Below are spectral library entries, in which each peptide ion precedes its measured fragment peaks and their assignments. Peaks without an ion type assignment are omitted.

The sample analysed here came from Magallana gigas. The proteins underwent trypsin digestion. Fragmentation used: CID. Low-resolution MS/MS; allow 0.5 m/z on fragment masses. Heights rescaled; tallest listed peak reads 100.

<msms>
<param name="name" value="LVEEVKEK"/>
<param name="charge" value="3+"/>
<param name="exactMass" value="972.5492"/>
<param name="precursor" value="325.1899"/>
<mz>147.1 185.2 213.1 252.2 276.0 372.3 381.3 404.3 430.9 471.3</mz>
<intensity>3 18 12 37 4 100 88 2 68 5</intensity>
<ann>"y1" "a2" "b2" "y4 2+" "y2" "y6-H2O 2+" "y6 2+" "y3" "y7 2+" "b4"</ann>
</msms>
Assignment confidence: high